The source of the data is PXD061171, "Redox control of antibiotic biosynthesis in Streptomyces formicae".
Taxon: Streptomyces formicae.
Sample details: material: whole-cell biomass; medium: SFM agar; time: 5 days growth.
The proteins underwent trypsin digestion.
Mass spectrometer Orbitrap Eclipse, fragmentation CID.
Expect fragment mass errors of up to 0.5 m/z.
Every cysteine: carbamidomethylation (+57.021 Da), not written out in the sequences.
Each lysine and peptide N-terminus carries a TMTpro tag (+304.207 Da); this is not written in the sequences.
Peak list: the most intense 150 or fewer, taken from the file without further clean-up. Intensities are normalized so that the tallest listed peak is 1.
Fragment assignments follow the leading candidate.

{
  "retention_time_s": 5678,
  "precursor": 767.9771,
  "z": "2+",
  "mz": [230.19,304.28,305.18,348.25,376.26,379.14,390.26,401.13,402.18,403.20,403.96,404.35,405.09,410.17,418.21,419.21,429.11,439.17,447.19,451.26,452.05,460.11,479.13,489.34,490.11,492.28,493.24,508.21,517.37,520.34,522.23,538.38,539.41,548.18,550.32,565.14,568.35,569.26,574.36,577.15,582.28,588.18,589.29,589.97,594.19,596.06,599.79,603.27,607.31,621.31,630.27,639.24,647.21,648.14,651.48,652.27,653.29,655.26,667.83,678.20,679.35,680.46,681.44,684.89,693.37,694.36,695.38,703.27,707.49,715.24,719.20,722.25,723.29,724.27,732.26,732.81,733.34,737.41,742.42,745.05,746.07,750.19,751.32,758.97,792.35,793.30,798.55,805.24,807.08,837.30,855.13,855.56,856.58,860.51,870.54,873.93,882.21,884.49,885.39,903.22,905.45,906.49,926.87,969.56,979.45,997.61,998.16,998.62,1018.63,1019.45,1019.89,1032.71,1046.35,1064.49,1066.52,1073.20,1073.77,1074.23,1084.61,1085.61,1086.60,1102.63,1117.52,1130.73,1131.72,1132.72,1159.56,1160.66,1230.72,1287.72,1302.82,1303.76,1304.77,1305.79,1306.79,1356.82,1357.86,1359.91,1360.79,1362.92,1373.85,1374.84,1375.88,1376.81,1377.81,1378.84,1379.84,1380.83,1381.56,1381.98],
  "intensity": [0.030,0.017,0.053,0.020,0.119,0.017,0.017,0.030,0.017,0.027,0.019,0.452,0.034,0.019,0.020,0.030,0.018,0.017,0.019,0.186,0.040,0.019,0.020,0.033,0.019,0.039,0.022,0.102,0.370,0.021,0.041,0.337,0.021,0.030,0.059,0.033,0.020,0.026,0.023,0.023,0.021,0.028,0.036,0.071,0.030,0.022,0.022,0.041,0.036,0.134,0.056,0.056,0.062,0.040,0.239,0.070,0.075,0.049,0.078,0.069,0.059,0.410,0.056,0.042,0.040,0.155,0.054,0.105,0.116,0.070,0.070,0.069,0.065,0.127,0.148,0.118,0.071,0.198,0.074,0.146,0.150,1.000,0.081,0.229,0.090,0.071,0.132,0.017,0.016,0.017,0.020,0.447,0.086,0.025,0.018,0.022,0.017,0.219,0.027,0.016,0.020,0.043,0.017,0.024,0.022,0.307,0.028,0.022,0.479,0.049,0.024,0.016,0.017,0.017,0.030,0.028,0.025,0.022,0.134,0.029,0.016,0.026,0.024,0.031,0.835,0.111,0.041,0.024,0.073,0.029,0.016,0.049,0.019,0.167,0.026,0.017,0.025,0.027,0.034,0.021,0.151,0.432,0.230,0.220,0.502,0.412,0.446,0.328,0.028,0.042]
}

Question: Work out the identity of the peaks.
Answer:
m/z 451.26: y1
m/z 538.38: y2
m/z 651.48: y3
m/z 798.55: y4
m/z 855.56: y5
m/z 1018.63: y6
m/z 1131.72: y7
m/z 404.35: b1
m/z 517.37: b2
m/z 680.46: b3
m/z 737.41: b4
m/z 884.49: b5
m/z 997.61: b6
m/z 1084.61: b7
m/z 520.34: y2-H2O
m/z 376.26: a1
m/z 489.34: a2
m/z 758.97: prec-H2O++
m/z 539.41: y2 iso1
m/z 681.44: b3 iso1
m/z 856.58: y5 iso1
m/z 885.39: b5 iso1
m/z 1019.45: y6 iso1
m/z 1085.61: b7 iso1
m/z 1132.72: y7 iso1

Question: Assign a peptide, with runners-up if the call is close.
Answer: VLYGFLSK - 99%